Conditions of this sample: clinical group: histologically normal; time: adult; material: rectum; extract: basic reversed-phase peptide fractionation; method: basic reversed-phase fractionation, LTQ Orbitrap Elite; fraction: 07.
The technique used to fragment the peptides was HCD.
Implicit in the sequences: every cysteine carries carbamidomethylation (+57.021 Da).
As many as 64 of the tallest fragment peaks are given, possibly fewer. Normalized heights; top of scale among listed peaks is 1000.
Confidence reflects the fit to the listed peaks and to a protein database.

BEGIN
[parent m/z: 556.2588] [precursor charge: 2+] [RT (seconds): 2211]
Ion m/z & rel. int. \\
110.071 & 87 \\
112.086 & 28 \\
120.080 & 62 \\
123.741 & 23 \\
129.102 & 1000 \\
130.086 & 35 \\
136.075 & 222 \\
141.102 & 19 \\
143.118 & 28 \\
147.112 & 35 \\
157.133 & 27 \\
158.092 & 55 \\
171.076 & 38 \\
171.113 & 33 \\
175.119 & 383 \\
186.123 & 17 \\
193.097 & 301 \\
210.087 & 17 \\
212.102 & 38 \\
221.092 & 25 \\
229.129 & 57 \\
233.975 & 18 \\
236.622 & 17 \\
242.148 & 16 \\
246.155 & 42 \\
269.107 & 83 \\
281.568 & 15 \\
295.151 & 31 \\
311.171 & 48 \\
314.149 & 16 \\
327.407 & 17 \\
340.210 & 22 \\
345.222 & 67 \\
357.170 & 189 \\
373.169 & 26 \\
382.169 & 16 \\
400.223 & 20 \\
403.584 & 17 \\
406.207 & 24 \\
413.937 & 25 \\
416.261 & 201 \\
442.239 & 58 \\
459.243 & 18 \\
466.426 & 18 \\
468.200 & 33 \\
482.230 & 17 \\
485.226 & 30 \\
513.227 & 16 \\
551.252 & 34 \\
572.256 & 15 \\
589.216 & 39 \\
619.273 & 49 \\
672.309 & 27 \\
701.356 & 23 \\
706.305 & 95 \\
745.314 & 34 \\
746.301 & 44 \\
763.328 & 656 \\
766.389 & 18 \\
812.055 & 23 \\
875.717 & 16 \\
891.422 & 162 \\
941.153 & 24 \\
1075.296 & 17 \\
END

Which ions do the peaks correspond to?
175.119: y(1), 459.243: y(3), 619.273: y(4), 706.305: y(5), 763.328: y(6), 382.169: y(6)++, 891.422: y(7), 221.092: b(2), 406.207: b(4), 158.092: y(1)-NH3, 295.151: y(2)-NH3, 745.314: y(6)-H2O, 746.301: y(6)-NH3, 193.097: a(2), 186.123: internal KG, 110.071: immonium H, 112.086: immonium R-NH3, 120.080: immonium F, 136.075: immonium Y

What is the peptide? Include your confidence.
GYKGSCFHR
Conf.: very high